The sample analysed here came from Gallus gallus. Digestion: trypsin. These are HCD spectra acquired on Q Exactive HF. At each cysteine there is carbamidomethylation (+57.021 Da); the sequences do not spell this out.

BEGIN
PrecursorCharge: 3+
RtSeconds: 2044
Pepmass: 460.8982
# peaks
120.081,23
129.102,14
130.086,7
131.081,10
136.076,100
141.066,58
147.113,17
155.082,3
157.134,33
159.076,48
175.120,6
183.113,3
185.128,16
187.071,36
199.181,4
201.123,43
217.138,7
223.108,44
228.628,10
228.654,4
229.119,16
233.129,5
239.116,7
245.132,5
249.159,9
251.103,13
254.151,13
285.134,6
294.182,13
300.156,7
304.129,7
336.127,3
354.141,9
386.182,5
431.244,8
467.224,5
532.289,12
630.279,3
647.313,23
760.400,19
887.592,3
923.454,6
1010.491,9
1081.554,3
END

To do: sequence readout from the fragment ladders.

With m/z 460.8982 and charge 3+, the precursor has a neutral mass of 1379.673 Da.

Series: y; read from: C-terminus; start: water plus a proton (19.018):
y1 147.113: +128.095 = K
y2 294.182: +147.069 = F
y3 431.244: +137.062 = H
y4 532.289: +101.045 = T
y5 647.313: +115.024 = D
y6 760.400: +113.087 = L/I
y7 923.454: +163.054 = Y
y8 1010.491: +87.037 = S
What remains between the final y ion and the whole peptide (MH+)? 370.19 = a stretch that the mass alone does not identify

b series (read from the N-terminus; start 1.007, a proton):
b? 187.071: +186.064 = a gap (could be W, or A + D, or E + G, in either order)
b? 300.156: +113.085 = L/I

Across the two ladders, b 300.156 to the complement of y 1010.491: 71.04 = A

So far the sequence reads <gap 186.064>LASYLDTHFK, with masses in place of the unread parts. Mass does not tell L from I, so L stands for either.

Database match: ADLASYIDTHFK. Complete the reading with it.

186.064: AD, 186.064 by calculation
Calculated mass 1379.672 Da; observed 1379.673 Da.

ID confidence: near certain, 99%
Fragment annotation: 147.113 [y1+] | 294.182 [y2+] | 431.244 [y3+] | 532.289 [y4+] | 647.313 [y5+] | 760.400 [y6+] | 923.454 [y7+] | 1010.491 [y8+] | 187.071 [b2+] | 300.156 [b3+] | 129.102 [y1-H2O+] | 130.086 [y1-NH3+] | 630.279 [y5-NH3+] | 159.076 [a2+] | 157.134 [int. LA-CO] | 185.128 [int. LA] | 201.123 [int. DL-CO] | 223.108 [int. SY-CO] | 229.119 [int. DL] | 239.116 [int. TH] | 251.103 [int. SY] | 285.134 [int. HF] | 354.141 [int. DTH] | 386.182 [int. THF] | 467.224 [int. IDTH] | 120.081 [immonium F] | 136.076 [immonium Y]